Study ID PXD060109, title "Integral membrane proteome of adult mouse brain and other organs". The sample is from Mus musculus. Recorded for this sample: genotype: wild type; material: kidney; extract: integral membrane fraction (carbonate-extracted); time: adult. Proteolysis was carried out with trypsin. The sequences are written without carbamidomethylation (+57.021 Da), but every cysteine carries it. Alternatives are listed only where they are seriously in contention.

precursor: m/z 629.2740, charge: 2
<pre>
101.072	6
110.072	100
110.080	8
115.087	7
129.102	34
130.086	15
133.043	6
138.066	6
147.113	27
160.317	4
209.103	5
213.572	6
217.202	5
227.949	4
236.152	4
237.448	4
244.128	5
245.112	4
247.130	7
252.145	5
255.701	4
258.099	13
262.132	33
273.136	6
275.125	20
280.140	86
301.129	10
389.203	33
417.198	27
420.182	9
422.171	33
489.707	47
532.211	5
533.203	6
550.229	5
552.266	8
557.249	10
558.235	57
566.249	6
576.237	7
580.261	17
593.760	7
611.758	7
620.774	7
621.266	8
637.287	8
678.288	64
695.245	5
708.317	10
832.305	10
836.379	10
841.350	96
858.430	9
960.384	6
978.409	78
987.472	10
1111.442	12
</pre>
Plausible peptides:
1) AAHHYGAQCDK (0.99)
PTMs: only the fixed ones; Molecular formula: C52H76N18O17S; Precursor mass error: -1.8 ppm; Bond coverage: 9 of 10; From protein: NADH dehydrogenase [ubiquinone] 1 alpha subcomplex subunit 8 (Ndufa8, Q9DCJ5); Organism: Mus musculus; Precursor neutral mass: 1256.533 Da; Order not shown by the fragments: C9-D10
Peak annotations: [(110.072, "imm(H)"), (841.350, "y7"), (280.140, "b3"), (978.409, "y8"), (678.288, "y6"), (558.235, "y9^2"), (489.707, "y8^2"), (129.102, "y1-18"), (389.203, "a4"), (422.171, "y3"), (262.132, "b3-18"), (417.198, "b4"), (147.113, "y1"), (275.125, "int. HH"), (580.261, "b5"), (130.086, "y1-17"), (1111.442, "b10"), (708.317, "b7"), (301.129, "int. HY"), (836.379, "b8"), (621.266, "y5"), (552.266, "a5"), (637.287, "b6"), (115.087, "a2"), (247.130, "int. HH-28"), (593.760, "y10^2"), (533.203, "y4-17"), (273.136, "int. HY-28"), (101.072, "imm(Q)"), (133.043, "imm(C(cam))"), (550.229, "y4"), (209.103, "int. AH"), (252.145, "a3"), (244.128, "y2-18"), (245.112, "y2-17")]